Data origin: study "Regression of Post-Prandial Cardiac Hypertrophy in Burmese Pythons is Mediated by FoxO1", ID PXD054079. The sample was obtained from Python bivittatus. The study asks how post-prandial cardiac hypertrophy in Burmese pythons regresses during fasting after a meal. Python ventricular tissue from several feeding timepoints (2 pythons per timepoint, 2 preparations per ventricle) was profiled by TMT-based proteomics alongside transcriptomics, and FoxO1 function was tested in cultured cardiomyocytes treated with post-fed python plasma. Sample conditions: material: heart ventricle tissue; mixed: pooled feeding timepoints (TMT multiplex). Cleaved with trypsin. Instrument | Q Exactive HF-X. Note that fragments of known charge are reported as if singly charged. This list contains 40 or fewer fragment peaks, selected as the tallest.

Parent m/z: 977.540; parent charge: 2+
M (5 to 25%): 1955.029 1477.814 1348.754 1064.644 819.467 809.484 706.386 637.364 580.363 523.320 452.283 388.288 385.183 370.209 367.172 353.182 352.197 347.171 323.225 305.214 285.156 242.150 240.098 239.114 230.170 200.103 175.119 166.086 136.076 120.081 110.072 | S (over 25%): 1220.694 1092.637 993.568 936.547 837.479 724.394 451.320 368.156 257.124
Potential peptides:
* [+304.2071]-FANSLVGVQQQLQAF (99%)
PTMs: a TMTpro tag on the N-terminus; Theoretical neutral mass: 1953.0645 Da; Explained intensity: 78%; Bond coverage: 11 of 14; From protein: Spectrin beta chain (LOC103066834, A0A9F2N7W4); Protein positions: 330-344
Fragment matches:
mz,ion
120.081,imm F
166.086,y1
200.103,internal QA
242.150,internal QL
257.124,internal QQ
285.156,internal GVQ
305.214,cleaved tag
347.171,y3-H2O
370.209,internal QQL
385.183,internal QQQ
452.283,b1
523.320,b2
637.364,b3
706.386,b4-H2O
724.394,b4
809.484,a5
819.467,b5-H2O
837.479,b5
936.547,b6
993.568,b7
1064.644,a8
1092.637,b8
1220.694,b9
1348.754,b10